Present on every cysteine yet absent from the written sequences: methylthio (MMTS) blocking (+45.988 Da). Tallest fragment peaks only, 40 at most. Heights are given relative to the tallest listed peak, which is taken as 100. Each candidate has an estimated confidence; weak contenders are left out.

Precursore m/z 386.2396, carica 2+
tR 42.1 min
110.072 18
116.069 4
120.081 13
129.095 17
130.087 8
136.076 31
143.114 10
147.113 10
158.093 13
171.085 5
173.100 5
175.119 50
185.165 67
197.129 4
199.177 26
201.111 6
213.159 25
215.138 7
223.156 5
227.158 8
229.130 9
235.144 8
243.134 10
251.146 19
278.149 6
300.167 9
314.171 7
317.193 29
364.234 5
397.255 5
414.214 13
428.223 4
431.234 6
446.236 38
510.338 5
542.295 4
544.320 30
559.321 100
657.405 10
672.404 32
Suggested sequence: VLLEAAR
Match probability: 50%
Also possible: VLIEAAR (prob. 50%)
The I/L forms fit the peaks equally well.
Precursor neutral mass: 770.465 Da
Identified fragments (first sequence): 158.093 = y_1-NH3+; 175.119 = y_1+; 185.165 = a_2+; 213.159 = b_2+; 215.138 = internal LE-CO; 229.130 = y_2-NH3+; 243.134 = internal LE; 300.167 = y_3-NH3+; 314.171 = internal LEA; 317.193 = y_3+; 428.223 = y_4-H2O+; 446.236 = y_4+; 542.295 = y_5-NH3+; 559.321 = y_5+; 672.404 = y_6+

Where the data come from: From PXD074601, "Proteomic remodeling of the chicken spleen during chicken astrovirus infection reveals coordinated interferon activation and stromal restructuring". The sample was taken from Gallus gallus. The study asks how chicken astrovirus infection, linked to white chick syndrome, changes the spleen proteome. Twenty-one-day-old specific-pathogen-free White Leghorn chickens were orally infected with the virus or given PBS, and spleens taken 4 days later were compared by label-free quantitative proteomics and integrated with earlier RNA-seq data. Sample conditions: strain: specific-pathogen-free White Leghorn; material: spleen; time: 4 days post-infection. The digesting enzyme was trypsin. These spectra were measured on Q Exactive.